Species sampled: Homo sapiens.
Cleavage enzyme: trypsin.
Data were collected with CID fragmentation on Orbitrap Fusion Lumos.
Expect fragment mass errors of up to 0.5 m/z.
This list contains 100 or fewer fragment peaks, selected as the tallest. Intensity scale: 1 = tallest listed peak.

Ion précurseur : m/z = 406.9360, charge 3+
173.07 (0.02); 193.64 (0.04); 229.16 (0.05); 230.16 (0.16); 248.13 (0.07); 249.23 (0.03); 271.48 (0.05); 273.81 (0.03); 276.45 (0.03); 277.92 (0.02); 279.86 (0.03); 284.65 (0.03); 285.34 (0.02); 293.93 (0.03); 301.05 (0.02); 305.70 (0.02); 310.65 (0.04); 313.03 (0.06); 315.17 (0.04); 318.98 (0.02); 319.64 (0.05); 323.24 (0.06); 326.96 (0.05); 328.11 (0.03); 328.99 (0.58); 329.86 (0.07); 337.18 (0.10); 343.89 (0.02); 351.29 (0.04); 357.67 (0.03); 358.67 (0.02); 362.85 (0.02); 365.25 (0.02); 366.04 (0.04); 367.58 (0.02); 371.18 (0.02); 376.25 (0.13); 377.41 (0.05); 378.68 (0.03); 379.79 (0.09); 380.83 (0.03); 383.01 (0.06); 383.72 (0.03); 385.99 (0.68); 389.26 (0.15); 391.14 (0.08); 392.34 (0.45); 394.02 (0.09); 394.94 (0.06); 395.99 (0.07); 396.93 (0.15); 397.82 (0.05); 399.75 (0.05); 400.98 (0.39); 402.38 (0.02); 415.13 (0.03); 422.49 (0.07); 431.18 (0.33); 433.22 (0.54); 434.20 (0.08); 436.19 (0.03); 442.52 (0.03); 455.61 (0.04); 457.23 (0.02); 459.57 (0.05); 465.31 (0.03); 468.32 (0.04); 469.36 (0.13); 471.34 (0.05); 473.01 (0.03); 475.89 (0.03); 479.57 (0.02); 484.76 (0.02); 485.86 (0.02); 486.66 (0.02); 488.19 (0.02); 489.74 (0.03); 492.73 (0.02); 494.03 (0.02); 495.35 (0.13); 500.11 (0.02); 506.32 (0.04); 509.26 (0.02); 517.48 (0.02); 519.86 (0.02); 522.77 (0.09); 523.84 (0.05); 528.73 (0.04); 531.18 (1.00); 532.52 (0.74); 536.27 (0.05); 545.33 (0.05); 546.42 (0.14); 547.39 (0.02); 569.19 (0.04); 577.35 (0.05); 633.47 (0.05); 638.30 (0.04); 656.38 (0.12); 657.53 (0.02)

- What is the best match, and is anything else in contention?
  [TMT6plex]-RVTSLGK[TMT6plex]
Certainty: 95%

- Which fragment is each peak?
  376.25 y1 +K[TMT6plex]; 433.22 y2 +G; 546.42 y3 +L; 633.47 y4 +S; 385.99 b1 +[TMT6plex]-R; 337.18 b4^2+ +VTS; 394.02 b5^2+ +L; 656.38 b4-17; 400.98 parent-18^3+; 434.20 y2 13C; 547.39 y3 13C; 657.53 b4-17 13C

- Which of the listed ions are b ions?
  b1, b4 and b5.

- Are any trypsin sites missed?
  1, namely after R1.

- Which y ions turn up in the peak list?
  y1, y2, y3 and y4.

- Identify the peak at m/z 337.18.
  m/z 337.18 = b4^2+; the first 4 residues (RVTS), charge 2+.